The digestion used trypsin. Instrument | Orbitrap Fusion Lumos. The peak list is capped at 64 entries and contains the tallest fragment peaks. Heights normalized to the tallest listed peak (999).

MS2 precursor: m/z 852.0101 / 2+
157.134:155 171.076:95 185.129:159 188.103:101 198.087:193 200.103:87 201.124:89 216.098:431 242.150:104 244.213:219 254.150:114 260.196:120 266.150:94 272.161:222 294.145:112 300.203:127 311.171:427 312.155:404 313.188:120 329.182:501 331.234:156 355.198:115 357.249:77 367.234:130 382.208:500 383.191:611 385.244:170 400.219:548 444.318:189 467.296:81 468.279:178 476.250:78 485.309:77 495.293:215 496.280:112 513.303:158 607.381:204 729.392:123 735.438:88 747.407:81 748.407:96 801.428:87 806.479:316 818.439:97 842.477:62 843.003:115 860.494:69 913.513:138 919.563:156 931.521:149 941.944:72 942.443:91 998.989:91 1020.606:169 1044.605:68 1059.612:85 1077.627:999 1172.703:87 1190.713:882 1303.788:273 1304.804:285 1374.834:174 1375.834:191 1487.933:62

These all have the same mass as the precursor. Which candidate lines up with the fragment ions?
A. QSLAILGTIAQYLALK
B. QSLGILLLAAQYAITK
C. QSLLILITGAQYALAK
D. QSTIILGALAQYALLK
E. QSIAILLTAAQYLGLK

The answer is A.

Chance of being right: 99%
Peak identities: 157.134 (internal LA-CO), 185.129 (internal LA), 188.103 (a2), 198.087 (b2-H2O), 200.103 (internal AQ), 201.124 (internal SL), 216.098 (b2), 254.150 (internal SLA-H2O), 260.196 (y2), 272.161 (internal SLA), 311.171 (b3-H2O), 312.155 (b3-NH3), 313.188 (internal IAQ), 329.182 (b3), 331.234 (y3), 382.208 (b4-H2O), 383.191 (b4-NH3), 385.244 (internal SLAI), 400.219 (b4), 444.318 (y4), 476.250 (internal IAQY), 485.309 (a5), 495.293 (b5-H2O), 496.280 (b5-NH3), 513.303 (b5), 607.381 (y5), 735.438 (y6), 806.479 (y7), 843.003 (parent-H2O²⁺), 919.563 (y8), 1020.606 (y9), 1059.612 (y10-H2O), 1077.627 (y10), 1172.703 (y11-H2O), 1190.713 (y11), 1303.788 (y12), 1374.834 (y13), 1375.834 (y13 iso1)